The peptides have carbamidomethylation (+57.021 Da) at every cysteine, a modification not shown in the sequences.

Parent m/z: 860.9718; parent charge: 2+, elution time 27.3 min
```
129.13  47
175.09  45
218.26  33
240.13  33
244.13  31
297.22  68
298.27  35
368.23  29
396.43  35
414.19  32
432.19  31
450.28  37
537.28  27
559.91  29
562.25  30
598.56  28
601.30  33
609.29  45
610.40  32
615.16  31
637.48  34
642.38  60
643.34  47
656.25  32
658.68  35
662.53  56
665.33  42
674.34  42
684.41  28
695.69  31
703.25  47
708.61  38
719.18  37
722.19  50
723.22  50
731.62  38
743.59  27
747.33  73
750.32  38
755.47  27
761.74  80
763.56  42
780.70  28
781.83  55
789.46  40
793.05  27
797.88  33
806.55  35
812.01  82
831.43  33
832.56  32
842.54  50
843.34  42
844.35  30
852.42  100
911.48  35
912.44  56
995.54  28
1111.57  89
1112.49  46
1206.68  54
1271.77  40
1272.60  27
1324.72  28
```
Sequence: KAHLNEIQINGGDIAK
Reliability: 0.90
Molecular formula: C74H125N23O24
Theoretical neutral mass: 1719.9268 Da
Error: +1.3 ppm
Share of listed intensity explained: 17%
Bonds covered: 5 of 15
Order not fixed by the main ion series: K1-A2, H3-L4, N5-I7, Q8-I9, N10-I14, A15-K16
Marked peaks:
```
129.13  47 [y1-H2O]
175.09  45 [unassigned]
218.26  33 [y2]
240.13  33 [unassigned]
244.13  31 [unassigned]
297.22  68 [unassigned]
298.27  35 [unassigned]
368.23  29 [unassigned]
396.43  35 [unassigned]
414.19  32 [unassigned]
432.19  31 [b4-H2O]
450.28  37 [b4]
537.28  27 [unassigned]
559.91  29 [unassigned]
562.25  30 [unassigned]
598.56  28 [unassigned]
601.30  33 [unassigned]
609.29  45 [unassigned]
610.40  32 [unassigned]
615.16  31 [unassigned]
637.48  34 [unassigned]
642.38  60 [unassigned]
643.34  47 [unassigned]
656.25  32 [unassigned]
658.68  35 [unassigned]
662.53  56 [unassigned]
665.33  42 [unassigned]
674.34  42 [y7]
684.41  28 [unassigned]
695.69  31 [unassigned]
703.25  47 [unassigned]
708.61  38 [unassigned]
719.18  37 [unassigned]
722.19  50 [unassigned]
723.22  50 [unassigned]
731.62  38 [unassigned]
743.59  27 [b14-H2O++]
747.33  73 [unassigned]
750.32  38 [unassigned]
755.47  27 [unassigned]
761.74  80 [y14++]
763.56  42 [unassigned]
780.70  28 [unassigned]
781.83  55 [unassigned]
789.46  40 [b7-NH3]
793.05  27 [unassigned]
797.88  33 [unassigned]
806.55  35 [b7]
812.01  82 [unassigned]
831.43  33 [unassigned]
832.56  32 [unassigned]
842.54  50 [unassigned]
843.34  42 [unassigned]
844.35  30 [unassigned]
852.42  100 [unassigned]
911.48  35 [unassigned]
912.44  56 [unassigned]
995.54  28 [unassigned]
1111.57  89 [unassigned]
1112.49  46 [unassigned]
1206.68  54 [unassigned]
1271.77  40 [y12]
1272.60  27 [y12 iso1]
1324.72  28 [unassigned]
```

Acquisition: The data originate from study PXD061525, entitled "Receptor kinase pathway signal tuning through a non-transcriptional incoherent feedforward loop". The biological material was derived from Arabidopsis thaliana. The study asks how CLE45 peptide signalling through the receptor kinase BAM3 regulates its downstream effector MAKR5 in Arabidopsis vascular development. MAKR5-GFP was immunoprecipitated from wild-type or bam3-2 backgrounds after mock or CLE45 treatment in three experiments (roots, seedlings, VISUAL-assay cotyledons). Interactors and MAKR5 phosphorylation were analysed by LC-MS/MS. Experimental condition: treatment: mock; material: seedlings; time: 2 h treatment; extract: anti-GFP immunoprecipitate, MAKR5 gel band 60-100 kDa. Peptides were generated by digestion with trypsin. The mass spectrometer was Orbitrap Fusion. The fragment scans are low resolution (about ±0.5 m/z).